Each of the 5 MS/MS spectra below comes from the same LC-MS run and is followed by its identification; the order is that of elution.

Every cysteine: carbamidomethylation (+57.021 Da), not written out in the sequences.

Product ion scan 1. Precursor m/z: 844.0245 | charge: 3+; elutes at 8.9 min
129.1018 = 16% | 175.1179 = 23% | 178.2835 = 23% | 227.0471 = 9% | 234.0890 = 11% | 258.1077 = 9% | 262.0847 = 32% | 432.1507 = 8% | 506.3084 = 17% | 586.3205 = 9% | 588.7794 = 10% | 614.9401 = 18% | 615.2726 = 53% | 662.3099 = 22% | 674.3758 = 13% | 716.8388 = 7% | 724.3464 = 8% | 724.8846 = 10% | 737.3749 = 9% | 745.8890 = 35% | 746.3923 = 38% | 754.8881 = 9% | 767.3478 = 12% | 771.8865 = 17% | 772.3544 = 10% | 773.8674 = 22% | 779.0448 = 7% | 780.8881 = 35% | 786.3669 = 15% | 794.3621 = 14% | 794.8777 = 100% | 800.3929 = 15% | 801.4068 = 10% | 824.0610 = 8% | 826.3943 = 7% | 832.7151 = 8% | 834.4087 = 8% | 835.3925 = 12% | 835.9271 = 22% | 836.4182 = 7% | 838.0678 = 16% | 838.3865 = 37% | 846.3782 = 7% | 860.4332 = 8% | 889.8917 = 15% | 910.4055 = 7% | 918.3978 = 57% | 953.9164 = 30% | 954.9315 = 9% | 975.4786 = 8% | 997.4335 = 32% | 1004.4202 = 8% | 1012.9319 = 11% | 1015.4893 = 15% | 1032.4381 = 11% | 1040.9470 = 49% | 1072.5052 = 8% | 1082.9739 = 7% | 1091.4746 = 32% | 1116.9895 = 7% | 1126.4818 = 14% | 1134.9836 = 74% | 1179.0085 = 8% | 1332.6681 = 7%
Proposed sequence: TCSTSSAGSNNSAEGAGLTDNGCRR (90%)
Elemental formula: C93H156N36O43S2; Backbone bonds with an ion: 11 of 24; Observed mass: 2529.052 Da
Fragment matches:
129.1018 = 16% (?) | 175.1179 = 23% (y1) | 178.2835 = 23% (?) | 227.0471 = 9% (?) | 234.0890 = 11% (a2) | 258.1077 = 9% (int. AEG) | 262.0847 = 32% (b2) | 432.1507 = 8% (b4-H2O) | 506.3084 = 17% (?) | 586.3205 = 9% (?) | 588.7794 = 10% (y11^2) | 614.9401 = 18% (?) | 615.2726 = 53% (?) | 662.3099 = 22% (y5) | 674.3758 = 13% (?) | 716.8388 = 7% (?) | 724.3464 = 8% (?) | 724.8846 = 10% (?) | 737.3749 = 9% (?) | 745.8890 = 35% (?) | 746.3923 = 38% (?) | 754.8881 = 9% (?) | 767.3478 = 12% (?) | 771.8865 = 17% (?) | 772.3544 = 10% (?) | 773.8674 = 22% (?) | 779.0448 = 7% (?) | 780.8881 = 35% (?) | 786.3669 = 15% (?) | 794.3621 = 14% (?) | 794.8777 = 100% (?) | 800.3929 = 15% (?) | 801.4068 = 10% (?) | 824.0610 = 8% (?) | 826.3943 = 7% (?) | 832.7151 = 8% (?) | 834.4087 = 8% (?) | 835.3925 = 12% (?) | 835.9271 = 22% (?) | 836.4182 = 7% (?) | 838.0678 = 16% (?) | 838.3865 = 37% (?) | 846.3782 = 7% (y16^2) | 860.4332 = 8% (?) | 889.8917 = 15% (y17^2) | 910.4055 = 7% (?) | 918.3978 = 57% (y18^2) | 953.9164 = 30% (y19^2) | 954.9315 = 9% (?) | 975.4786 = 8% (?) | 997.4335 = 32% (y20^2) | 1004.4202 = 8% (?) | 1012.9319 = 11% (?) | 1015.4893 = 15% (?) | 1032.4381 = 11% (y21-NH3^2) | 1040.9470 = 49% (y21^2) | 1072.5052 = 8% (?) | 1082.9739 = 7% (y22-NH3^2) | 1091.4746 = 32% (y22^2) | 1116.9895 = 7% (?) | 1126.4818 = 14% (y23-NH3^2) | 1134.9836 = 74% (y23^2) | 1179.0085 = 8% (?) | 1332.6681 = 7% (?)

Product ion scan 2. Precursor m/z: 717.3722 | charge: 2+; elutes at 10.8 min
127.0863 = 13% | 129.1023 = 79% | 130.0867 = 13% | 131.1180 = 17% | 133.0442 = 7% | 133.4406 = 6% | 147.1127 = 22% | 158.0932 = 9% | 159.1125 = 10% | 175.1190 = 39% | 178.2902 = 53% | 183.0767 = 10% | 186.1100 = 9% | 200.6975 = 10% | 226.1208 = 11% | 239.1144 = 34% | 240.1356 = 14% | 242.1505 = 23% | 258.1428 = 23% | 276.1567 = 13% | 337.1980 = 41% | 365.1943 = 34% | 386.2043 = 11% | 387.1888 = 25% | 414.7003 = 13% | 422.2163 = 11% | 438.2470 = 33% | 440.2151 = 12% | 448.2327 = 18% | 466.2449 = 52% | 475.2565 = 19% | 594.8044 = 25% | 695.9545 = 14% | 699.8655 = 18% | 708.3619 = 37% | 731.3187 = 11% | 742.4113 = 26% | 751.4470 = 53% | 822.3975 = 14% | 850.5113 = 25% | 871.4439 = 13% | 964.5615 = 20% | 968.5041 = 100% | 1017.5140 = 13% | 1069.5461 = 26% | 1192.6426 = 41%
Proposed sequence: GGIHTPEGPIAQEK (99%)
Elemental formula: C62H100N18O21; Backbone bonds with an ion: 7 of 13; Observed mass: 1432.730 Da
Fragment matches:
127.0863 = 13% (?) | 129.1023 = 79% (y1-H2O) | 130.0867 = 13% (y1-NH3) | 131.1180 = 17% (?) | 133.0442 = 7% (?) | 133.4406 = 6% (?) | 147.1127 = 22% (y1) | 158.0932 = 9% (?) | 159.1125 = 10% (?) | 175.1190 = 39% (?) | 178.2902 = 53% (?) | 183.0767 = 10% (?) | 186.1100 = 9% (?) | 200.6975 = 10% (?) | 226.1208 = 11% (?) | 239.1144 = 34% (int. HT) | 240.1356 = 14% (?) | 242.1505 = 23% (?) | 258.1428 = 23% (y2-H2O) | 276.1567 = 13% (y2) | 337.1980 = 41% (a4) | 365.1943 = 34% (b4) | 386.2043 = 11% (y3-H2O) | 387.1888 = 25% (y3-NH3) | 414.7003 = 13% (b9-H2O^2) | 422.2163 = 11% (?) | 438.2470 = 33% (a5) | 440.2151 = 12% (?) | 448.2327 = 18% (b5-H2O) | 466.2449 = 52% (b5) | 475.2565 = 19% (y4) | 594.8044 = 25% (y11-H2O^2) | 695.9545 = 14% (?) | 699.8655 = 18% (?) | 708.3619 = 37% (precursor-H2O^2) | 731.3187 = 11% (?) | 742.4113 = 26% (y7) | 751.4470 = 53% (?) | 822.3975 = 14% (?) | 850.5113 = 25% (?) | 871.4439 = 13% (y8) | 964.5615 = 20% (?) | 968.5041 = 100% (y9) | 1017.5140 = 13% (?) | 1069.5461 = 26% (y10) | 1192.6426 = 41% (?)
Probably mixed in: LQNNNVYTIAKR (2+, m/z 717.40): y1 175.1190, b2 242.1505, y6 751.4470, y7 850.5113, y8 964.5615, y10 1192.6426

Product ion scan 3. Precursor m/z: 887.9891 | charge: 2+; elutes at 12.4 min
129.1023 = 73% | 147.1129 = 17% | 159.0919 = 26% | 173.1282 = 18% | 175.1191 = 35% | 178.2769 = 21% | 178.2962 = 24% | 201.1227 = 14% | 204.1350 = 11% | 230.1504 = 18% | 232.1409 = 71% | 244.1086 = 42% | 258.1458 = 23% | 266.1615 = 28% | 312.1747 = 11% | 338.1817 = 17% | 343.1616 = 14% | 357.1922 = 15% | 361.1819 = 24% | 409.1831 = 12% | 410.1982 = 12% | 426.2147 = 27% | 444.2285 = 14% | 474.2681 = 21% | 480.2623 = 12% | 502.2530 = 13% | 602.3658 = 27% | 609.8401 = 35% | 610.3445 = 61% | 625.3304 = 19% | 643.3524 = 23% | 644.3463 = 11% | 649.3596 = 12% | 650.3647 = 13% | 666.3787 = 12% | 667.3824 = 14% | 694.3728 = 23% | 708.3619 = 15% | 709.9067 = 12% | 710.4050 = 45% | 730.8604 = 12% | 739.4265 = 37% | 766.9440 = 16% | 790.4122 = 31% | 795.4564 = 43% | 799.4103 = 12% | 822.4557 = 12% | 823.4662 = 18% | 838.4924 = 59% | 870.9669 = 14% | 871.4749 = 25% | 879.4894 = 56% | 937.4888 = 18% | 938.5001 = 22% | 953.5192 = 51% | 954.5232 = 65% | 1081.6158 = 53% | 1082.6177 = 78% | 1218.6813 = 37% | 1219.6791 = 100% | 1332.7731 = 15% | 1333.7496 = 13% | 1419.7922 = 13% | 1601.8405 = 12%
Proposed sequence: WGLSLHKDVHKIEGR (99%)
Elemental formula: C80H127N25O21; Backbone bonds with an ion: 13 of 14; Observed mass: 1773.964 Da
Fragment matches:
129.1023 = 73% (?) | 147.1129 = 17% (?) | 159.0919 = 26% (immonium W) | 173.1282 = 18% (int. LS-CO) | 175.1191 = 35% (y1) | 178.2769 = 21% (?) | 178.2962 = 24% (?) | 201.1227 = 14% (int. LS) | 204.1350 = 11% (?) | 230.1504 = 18% (?) | 232.1409 = 71% (y2) | 244.1086 = 42% (b2) | 258.1458 = 23% (int. GLS) | 266.1615 = 28% (int. HK) | 312.1747 = 11% (?) | 338.1817 = 17% (int. SLH) | 343.1616 = 14% (?) | 357.1922 = 15% (b3) | 361.1819 = 24% (y3) | 409.1831 = 12% (?) | 410.1982 = 12% (?) | 426.2147 = 27% (b4-H2O) | 444.2285 = 14% (b4) | 474.2681 = 21% (y4) | 480.2623 = 12% (?) | 502.2530 = 13% (?) | 602.3658 = 27% (y5) | 609.8401 = 35% (y10^2) | 610.3445 = 61% (?) | 625.3304 = 19% (?) | 643.3524 = 23% (?) | 644.3463 = 11% (?) | 649.3596 = 12% (?) | 650.3647 = 13% (?) | 666.3787 = 12% (y11^2) | 667.3824 = 14% (?) | 694.3728 = 23% (b6) | 708.3619 = 15% (?) | 709.9067 = 12% (y12^2) | 710.4050 = 45% (?) | 730.8604 = 12% (?) | 739.4265 = 37% (y6) | 766.9440 = 16% (?) | 790.4122 = 31% (?) | 795.4564 = 43% (?) | 799.4103 = 12% (?) | 822.4557 = 12% (b7) | 823.4662 = 18% (?) | 838.4924 = 59% (y7) | 870.9669 = 14% (?) | 871.4749 = 25% (?) | 879.4894 = 56% (precursor-NH3^2) | 937.4888 = 18% (b8) | 938.5001 = 22% (?) | 953.5192 = 51% (y8) | 954.5232 = 65% (?) | 1081.6158 = 53% (y9) | 1082.6177 = 78% (?) | 1218.6813 = 37% (y10) | 1219.6791 = 100% (?) | 1332.7731 = 15% (?) | 1333.7496 = 13% (?) | 1419.7922 = 13% (?) | 1601.8405 = 12% (?)

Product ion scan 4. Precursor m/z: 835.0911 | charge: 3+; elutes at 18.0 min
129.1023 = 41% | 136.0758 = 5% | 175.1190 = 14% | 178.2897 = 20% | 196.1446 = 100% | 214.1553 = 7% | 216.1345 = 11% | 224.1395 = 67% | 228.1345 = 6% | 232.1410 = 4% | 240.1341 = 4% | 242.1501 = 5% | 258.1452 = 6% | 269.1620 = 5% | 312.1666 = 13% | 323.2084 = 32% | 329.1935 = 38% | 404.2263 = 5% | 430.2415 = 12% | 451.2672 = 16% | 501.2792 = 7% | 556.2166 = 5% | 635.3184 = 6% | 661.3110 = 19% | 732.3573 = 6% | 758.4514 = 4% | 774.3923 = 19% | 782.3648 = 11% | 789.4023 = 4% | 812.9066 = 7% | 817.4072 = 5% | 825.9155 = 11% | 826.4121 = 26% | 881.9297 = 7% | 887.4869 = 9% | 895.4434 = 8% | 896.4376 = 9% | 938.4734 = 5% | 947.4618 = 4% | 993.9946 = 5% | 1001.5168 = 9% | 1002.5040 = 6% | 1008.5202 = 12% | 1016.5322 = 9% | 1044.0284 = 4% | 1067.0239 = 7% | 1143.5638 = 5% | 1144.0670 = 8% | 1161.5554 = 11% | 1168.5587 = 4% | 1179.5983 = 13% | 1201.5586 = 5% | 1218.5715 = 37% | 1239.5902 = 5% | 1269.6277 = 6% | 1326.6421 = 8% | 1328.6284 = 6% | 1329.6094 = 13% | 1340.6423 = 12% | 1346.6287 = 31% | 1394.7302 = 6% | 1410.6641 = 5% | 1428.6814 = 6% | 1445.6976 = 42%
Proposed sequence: VGTLEQLAEVHGPPQSAEMPEKR (99%)
Elemental formula: C107H175N31O36S; Backbone bonds with an ion: 10 of 22; Observed mass: 2502.251 Da
Fragment matches:
129.1023 = 41% (a2) | 136.0758 = 5% (?) | 175.1190 = 14% (y1) | 178.2897 = 20% (?) | 196.1446 = 100% (?) | 214.1553 = 7% (?) | 216.1345 = 11% (?) | 224.1395 = 67% (?) | 228.1345 = 6% (?) | 232.1410 = 4% (?) | 240.1341 = 4% (b3-H2O) | 242.1501 = 5% (?) | 258.1452 = 6% (b3) | 269.1620 = 5% (?) | 312.1666 = 13% (?) | 323.2084 = 32% (?) | 329.1935 = 38% (?) | 404.2263 = 5% (?) | 430.2415 = 12% (?) | 451.2672 = 16% (?) | 501.2792 = 7% (?) | 556.2166 = 5% (?) | 635.3184 = 6% (y11^2) | 661.3110 = 19% (?) | 732.3573 = 6% (y13^2) | 758.4514 = 4% (?) | 774.3923 = 19% (?) | 782.3648 = 11% (?) | 789.4023 = 4% (?) | 812.9066 = 7% (?) | 817.4072 = 5% (?) | 825.9155 = 11% (?) | 826.4121 = 26% (?) | 881.9297 = 7% (y16^2) | 887.4869 = 9% (?) | 895.4434 = 8% (?) | 896.4376 = 9% (?) | 938.4734 = 5% (y17^2) | 947.4618 = 4% (y8) | 993.9946 = 5% (y18-NH3^2) | 1001.5168 = 9% (?) | 1002.5040 = 6% (y18^2) | 1008.5202 = 12% (?) | 1016.5322 = 9% (?) | 1044.0284 = 4% (?) | 1067.0239 = 7% (y19^2) | 1143.5638 = 5% (?) | 1144.0670 = 8% (?) | 1161.5554 = 11% (?) | 1168.5587 = 4% (?) | 1179.5983 = 13% (?) | 1201.5586 = 5% (?) | 1218.5715 = 37% (?) | 1239.5902 = 5% (?) | 1269.6277 = 6% (y11) | 1326.6421 = 8% (y12) | 1328.6284 = 6% (?) | 1329.6094 = 13% (?) | 1340.6423 = 12% (?) | 1346.6287 = 31% (?) | 1394.7302 = 6% (?) | 1410.6641 = 5% (?) | 1428.6814 = 6% (?) | 1445.6976 = 42% (y13-H2O)
Probably mixed in: SKAEAESLYQSKYEELQITAGR (3+, m/z 834.42): b2 216.1345, y2 232.1410, y4 404.2263, y7 758.4514, y9 1016.5322, y10 1179.5983, y12 1394.7302

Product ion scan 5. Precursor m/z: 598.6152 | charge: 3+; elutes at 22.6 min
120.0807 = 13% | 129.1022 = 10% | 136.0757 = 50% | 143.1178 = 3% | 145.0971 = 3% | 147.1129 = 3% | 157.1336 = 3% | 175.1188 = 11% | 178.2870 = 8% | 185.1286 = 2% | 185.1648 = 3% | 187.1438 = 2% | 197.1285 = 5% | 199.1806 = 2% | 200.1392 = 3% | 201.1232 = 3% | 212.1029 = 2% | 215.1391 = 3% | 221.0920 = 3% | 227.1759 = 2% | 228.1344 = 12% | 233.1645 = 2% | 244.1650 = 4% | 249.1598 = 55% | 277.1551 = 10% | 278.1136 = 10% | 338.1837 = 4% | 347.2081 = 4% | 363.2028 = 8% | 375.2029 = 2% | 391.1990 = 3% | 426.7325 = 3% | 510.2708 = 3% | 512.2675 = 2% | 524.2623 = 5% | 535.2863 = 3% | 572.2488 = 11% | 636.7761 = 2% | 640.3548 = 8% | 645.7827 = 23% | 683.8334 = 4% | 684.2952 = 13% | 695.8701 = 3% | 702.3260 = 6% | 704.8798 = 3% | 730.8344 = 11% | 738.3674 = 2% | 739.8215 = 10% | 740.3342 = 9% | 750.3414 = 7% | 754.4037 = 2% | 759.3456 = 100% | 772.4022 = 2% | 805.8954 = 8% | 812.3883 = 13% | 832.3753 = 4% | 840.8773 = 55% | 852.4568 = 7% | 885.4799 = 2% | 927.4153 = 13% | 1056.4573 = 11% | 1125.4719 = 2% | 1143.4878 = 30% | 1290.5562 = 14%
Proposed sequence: IYGGLFSEDKCWYR (99%)
Elemental formula: C83H116N20O23S; Backbone bonds with an ion: 13 of 13; Observed mass: 1792.824 Da
Fragment matches:
120.0807 = 13% (immonium F) | 129.1022 = 10% (?) | 136.0757 = 50% (immonium Y) | 143.1178 = 3% (?) | 145.0971 = 3% (?) | 147.1129 = 3% (?) | 157.1336 = 3% (?) | 175.1188 = 11% (y1) | 178.2870 = 8% (?) | 185.1286 = 2% (?) | 185.1648 = 3% (?) | 187.1438 = 2% (?) | 197.1285 = 5% (?) | 199.1806 = 2% (?) | 200.1392 = 3% (?) | 201.1232 = 3% (?) | 212.1029 = 2% (?) | 215.1391 = 3% (?) | 221.0920 = 3% (int. YG) | 227.1759 = 2% (?) | 228.1344 = 12% (int. GGL) | 233.1645 = 2% (?) | 244.1650 = 4% (?) | 249.1598 = 55% (a2) | 277.1551 = 10% (b2) | 278.1136 = 10% (int. YGG) | 338.1837 = 4% (y2) | 347.2081 = 4% (?) | 363.2028 = 8% (a4) | 375.2029 = 2% (int. GGLF) | 391.1990 = 3% (b4) | 426.7325 = 3% (?) | 510.2708 = 3% (?) | 512.2675 = 2% (?) | 524.2623 = 5% (y3) | 535.2863 = 3% (?) | 572.2488 = 11% (y8^2) | 636.7761 = 2% (y9-H2O^2) | 640.3548 = 8% (?) | 645.7827 = 23% (y9^2) | 683.8334 = 4% (?) | 684.2952 = 13% (y4) | 695.8701 = 3% (?) | 702.3260 = 6% (y10^2) | 704.8798 = 3% (?) | 730.8344 = 11% (y11^2) | 738.3674 = 2% (?) | 739.8215 = 10% (?) | 740.3342 = 9% (?) | 750.3414 = 7% (y12-H2O^2) | 754.4037 = 2% (?) | 759.3456 = 100% (y12^2) | 772.4022 = 2% (?) | 805.8954 = 8% (?) | 812.3883 = 13% (y5) | 832.3753 = 4% (?) | 840.8773 = 55% (y13^2) | 852.4568 = 7% (?) | 885.4799 = 2% (?) | 927.4153 = 13% (y6) | 1056.4573 = 11% (y7) | 1125.4719 = 2% (y8-H2O) | 1143.4878 = 30% (y8) | 1290.5562 = 14% (y9)

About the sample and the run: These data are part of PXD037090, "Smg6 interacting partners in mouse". Organism(s): Mus musculus. Sample conditions: material: chromatoid body from testis; genotype: control (Smg6 floxed, Ngn3-Cre negative); extract: DDX4 immunoprecipitation (chromatoid body isolation). The peptides result from digestion with trypsin. Run on LTQ Orbitrap Elite, fragmented with HCD.